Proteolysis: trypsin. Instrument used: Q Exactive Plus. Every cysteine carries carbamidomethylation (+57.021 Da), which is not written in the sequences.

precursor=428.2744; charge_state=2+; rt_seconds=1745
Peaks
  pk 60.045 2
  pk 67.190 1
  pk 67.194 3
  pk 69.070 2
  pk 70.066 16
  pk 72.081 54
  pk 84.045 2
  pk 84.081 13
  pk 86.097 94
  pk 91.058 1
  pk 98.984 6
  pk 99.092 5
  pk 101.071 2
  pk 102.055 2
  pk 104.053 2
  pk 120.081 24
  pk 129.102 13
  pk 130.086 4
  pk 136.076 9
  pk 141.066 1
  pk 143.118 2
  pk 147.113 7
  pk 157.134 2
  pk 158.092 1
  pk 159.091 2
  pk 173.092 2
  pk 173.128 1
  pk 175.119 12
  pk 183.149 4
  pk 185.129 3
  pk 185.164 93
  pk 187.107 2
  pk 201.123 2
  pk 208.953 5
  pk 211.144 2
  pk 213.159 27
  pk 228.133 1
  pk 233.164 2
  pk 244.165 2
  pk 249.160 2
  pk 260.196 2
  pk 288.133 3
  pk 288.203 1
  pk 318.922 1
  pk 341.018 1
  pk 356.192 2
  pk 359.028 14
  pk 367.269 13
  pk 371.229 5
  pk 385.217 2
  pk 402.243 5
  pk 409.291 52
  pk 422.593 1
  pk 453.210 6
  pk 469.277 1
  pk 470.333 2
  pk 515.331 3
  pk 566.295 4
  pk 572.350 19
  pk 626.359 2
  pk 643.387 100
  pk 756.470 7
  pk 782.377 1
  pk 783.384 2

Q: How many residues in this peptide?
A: Length: 8 residues.

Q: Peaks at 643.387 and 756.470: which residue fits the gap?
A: Between the peaks lies a gap of 113.083, matching leucine or isoleucine (L/I), for which the residue mass is 113.084.

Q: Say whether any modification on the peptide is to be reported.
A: None to report.

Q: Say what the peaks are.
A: y1 (175.119); y2 (288.203); y3 (402.243); y4 (515.331); y5 (572.350); y6 (643.387); y7 (756.470); b2 (213.159); y1-NH3 (158.092); y3-NH3 (385.217); y6-NH3 (626.359); a2 (185.164); internal IA-CO (157.134); internal IA (185.129); internal LN (228.133); internal AGLN (356.192); imm(V) (72.081); imm(L/I) (86.097)

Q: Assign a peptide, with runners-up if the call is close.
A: VIAGLNLR
How sure: secure, 99%

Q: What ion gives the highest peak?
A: Assignment for m/z 643.387: y6, i.e. the last 6 residues (AGLNLR), charge 1+.

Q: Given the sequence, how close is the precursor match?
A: The calculated m/z comes out at 428.2742, for an error of +0.5 ppm.

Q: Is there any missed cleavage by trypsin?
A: No site was missed.

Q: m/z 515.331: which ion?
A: m/z 515.331 is assigned as y4, that is, the last 4 residues (LNLR), charge 1+.